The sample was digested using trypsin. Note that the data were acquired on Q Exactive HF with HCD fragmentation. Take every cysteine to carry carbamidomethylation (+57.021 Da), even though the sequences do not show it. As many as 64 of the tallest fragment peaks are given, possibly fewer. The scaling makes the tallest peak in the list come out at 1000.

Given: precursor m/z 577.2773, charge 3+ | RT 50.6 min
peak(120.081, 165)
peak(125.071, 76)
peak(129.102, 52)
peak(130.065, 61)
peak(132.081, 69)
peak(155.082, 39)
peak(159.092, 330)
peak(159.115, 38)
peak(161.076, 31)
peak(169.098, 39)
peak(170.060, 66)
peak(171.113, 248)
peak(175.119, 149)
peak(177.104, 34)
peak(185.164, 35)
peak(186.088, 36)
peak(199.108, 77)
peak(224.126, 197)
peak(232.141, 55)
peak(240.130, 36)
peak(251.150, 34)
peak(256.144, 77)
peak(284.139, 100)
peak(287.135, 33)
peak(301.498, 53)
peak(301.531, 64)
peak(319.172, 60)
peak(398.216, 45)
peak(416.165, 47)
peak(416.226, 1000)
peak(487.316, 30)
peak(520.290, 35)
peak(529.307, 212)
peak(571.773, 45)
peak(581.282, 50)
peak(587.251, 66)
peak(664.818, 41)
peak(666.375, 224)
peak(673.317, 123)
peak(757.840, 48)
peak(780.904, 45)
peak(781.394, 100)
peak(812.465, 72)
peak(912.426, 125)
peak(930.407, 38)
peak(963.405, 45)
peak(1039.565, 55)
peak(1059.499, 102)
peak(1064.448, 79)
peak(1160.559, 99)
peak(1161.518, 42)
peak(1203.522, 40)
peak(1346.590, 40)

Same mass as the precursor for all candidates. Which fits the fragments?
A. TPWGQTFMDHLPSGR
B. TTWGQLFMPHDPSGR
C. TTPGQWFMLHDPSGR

Option: A; peptide: TPWGQTFMDHLPSGR. b and y ions that find a matching peak: 13 for A, 4 for B and 7 for C.

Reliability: 99%
Annotation: 120.08 = immonium F, 159.09 = immonium W, 171.11 = a2, 175.12 = y1, 186.09 = internal GQ, 199.11 = b2, 232.14 = y2, 251.15 = internal HL, 256.14 = internal PW-CO, 284.14 = internal PW, 287.14 = internal GQT, 319.17 = y3, 398.22 = y4-H2O, 416.23 = y4, 529.31 = y5, 571.77 = y10-H2O²⁺, 664.82 = y12-NH3²⁺, 666.38 = y6, 673.32 = y12²⁺, 757.84 = y13-NH3²⁺, 781.39 = y7, 912.43 = y8, 1059.50 = y9, 1064.45 = b9, 1160.56 = y10